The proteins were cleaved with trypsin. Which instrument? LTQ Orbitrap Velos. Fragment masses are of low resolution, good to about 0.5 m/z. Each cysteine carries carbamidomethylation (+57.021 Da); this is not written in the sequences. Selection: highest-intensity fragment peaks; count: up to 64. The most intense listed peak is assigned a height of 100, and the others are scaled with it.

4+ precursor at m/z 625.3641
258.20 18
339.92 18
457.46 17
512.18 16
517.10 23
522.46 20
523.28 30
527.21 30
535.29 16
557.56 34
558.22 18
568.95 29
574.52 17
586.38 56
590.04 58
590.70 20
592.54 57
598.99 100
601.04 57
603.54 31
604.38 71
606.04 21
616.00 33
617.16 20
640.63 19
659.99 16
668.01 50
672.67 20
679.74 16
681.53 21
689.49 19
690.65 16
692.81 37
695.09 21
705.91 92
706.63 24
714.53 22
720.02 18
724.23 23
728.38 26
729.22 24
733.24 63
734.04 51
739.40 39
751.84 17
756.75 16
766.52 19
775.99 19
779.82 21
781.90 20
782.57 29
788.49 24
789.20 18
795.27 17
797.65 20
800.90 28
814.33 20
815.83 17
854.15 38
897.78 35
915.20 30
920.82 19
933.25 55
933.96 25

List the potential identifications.
VGKVLHASLQSVVHKEESLGPKR - 0.99

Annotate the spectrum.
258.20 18 ?
339.92 18 ?
457.46 17 y4
512.18 16 ?
517.10 23 ?
522.46 20 y9²⁺
523.28 30 ?
527.21 30 ?
535.29 16 ?
557.56 34 ?
558.22 18 ?
568.95 29 ?
574.52 17 ?
586.38 56 ?
590.04 58 ?
590.70 20 ?
592.54 57 ?
598.99 100 y16³⁺
601.04 57 ?
603.54 31 ?
604.38 71 ?
606.04 21 ?
616.00 33 ?
617.16 20 ?
640.63 19 y11²⁺
659.99 16 b13²⁺
668.01 50 ?
672.67 20 ?
679.74 16 ?
681.53 21 ?
689.49 19 ?
690.65 16 ?
692.81 37 ?
695.09 21 ?
705.91 92 y19³⁺
706.63 24 ?
714.53 22 ?
720.02 18 ?
724.23 23 ?
728.38 26 b14²⁺
729.22 24 ?
733.24 63 ?
734.04 51 ?
739.40 39 ?
751.84 17 ?
756.75 16 ?
766.52 19 ?
775.99 19 ?
779.82 21 ?
781.90 20 ?
782.57 29 ?
788.49 24 ?
789.20 18 ?
795.27 17 ?
797.65 20 y14²⁺
800.90 28 ?
814.33 20 ?
815.83 17 ?
854.15 38 y15²⁺
897.78 35 y16²⁺
915.20 30 ?
920.82 19 ?
933.25 55 y17²⁺
933.96 25 ?

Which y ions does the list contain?
y4, y9, y11, y14, y15, y16, y17 and y19.

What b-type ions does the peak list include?
b13 and b14.